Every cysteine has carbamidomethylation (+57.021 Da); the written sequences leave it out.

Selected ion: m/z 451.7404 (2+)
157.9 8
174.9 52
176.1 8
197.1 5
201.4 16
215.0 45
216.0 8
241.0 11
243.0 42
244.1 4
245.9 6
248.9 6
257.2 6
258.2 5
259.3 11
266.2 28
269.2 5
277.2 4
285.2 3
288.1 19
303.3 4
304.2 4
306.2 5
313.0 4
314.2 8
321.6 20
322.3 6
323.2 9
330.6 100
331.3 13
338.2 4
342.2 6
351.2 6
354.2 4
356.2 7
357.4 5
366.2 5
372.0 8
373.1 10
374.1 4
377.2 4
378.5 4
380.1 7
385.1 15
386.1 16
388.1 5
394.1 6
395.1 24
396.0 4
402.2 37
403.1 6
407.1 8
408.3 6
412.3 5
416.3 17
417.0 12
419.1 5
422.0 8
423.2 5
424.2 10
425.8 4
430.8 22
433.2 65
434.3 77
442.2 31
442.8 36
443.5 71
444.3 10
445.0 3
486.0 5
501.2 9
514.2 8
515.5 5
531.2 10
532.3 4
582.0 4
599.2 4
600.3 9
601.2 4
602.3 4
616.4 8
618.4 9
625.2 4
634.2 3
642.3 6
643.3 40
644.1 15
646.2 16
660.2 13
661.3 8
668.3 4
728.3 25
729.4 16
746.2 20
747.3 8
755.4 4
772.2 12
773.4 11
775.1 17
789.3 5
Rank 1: LEEEARR - 99%
Mods: none
Precursor mass error: +5.0 ppm
Backbone bonds with an ion: 6 of 6
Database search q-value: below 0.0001
Source protein: Translation initiation factor IF-2 (infB, P0A706)
Precursor neutral mass: 901.466 Da
Residues the ladder does not order: none
Peak annotations: 174.9 [y1] | 331.3 [y2] | 402.2 [y3] | 531.2 [y4] | 266.2 [y4^2] | 660.2 [y5] | 330.6 [y5^2] | 789.3 [y6] | 395.1 [y6^2] | 243.0 [b2] | 372.0 [b3] | 501.2 [b4] | 728.3 [b6] | 314.2 [y2-17] | 385.1 [y3-17] | 514.2 [y4-17] | 642.3 [y5-18] | 354.2 [b3-18] | 215.0 [a2] | 442.8 [parent-18^2] | 443.5 [parent-17^2] | 403.1 [y3 iso1] | 532.3 [y4 iso1]

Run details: The material is from Escherichia coli. Experimental condition: material: cells. The protease used was trypsin. MS/MS on LTQ Orbitrap Elite, fragmentation by CID. Fragment m/z values are accurate only to about 0.5.